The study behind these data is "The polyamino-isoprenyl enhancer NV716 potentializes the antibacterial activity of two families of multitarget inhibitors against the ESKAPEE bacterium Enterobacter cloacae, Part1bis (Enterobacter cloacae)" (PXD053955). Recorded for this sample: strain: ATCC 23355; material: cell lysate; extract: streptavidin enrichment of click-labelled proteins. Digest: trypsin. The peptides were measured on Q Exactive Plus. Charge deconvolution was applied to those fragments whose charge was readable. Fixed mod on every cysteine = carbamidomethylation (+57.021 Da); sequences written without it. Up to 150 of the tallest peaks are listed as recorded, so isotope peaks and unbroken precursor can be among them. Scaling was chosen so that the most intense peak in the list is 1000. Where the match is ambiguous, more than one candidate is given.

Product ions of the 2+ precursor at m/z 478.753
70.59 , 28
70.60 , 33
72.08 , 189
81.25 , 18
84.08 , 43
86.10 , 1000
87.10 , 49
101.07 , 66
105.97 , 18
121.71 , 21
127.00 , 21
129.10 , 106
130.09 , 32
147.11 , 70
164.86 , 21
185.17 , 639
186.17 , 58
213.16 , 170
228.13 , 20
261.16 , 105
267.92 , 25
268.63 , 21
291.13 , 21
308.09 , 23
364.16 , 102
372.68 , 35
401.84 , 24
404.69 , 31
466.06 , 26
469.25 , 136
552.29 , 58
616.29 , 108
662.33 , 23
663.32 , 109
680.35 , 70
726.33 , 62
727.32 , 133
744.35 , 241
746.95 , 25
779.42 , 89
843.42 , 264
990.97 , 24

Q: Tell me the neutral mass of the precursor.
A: Multiplying (m/z − 1.00728) by 2 gives a neutral mass of 955.491 Da.

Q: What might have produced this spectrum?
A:
#1 IVQM[Oxidation]HANK, 99%

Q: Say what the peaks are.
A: 147.11 = y1+ | 261.16 = y2+ | 469.25 = y4+ | 616.29 = y5+ | 744.35 = y6+ | 372.68 = y6++ | 843.42 = y7+ | 213.16 = b2+ | 129.10 = y1-H2O+ | 130.09 = y1-NH3+ | 552.29 = y5-CH4SO+ | 680.35 = y6-CH4SO+ | 727.32 = y6-NH3+ | 364.16 = y6-NH3++ | 779.42 = y7-CH4SO+ | 185.17 = a2+ | 228.13 = int VQ | 72.08 = V immonium | 84.08 = K-NH3 immonium | 86.10 = L/I immonium | 101.07 = Q immonium | 87.10 = L/I immonium isotope | 186.17 = a2+ isotope

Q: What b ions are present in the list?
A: b2.

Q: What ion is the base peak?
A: The peak at m/z 86.10 is the ion L/I immonium, which here means the immonium ion of leucine or isoleucine.

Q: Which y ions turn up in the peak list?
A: y1, y2, y4, y5, y6 and y7.

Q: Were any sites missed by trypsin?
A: The peptide contains none.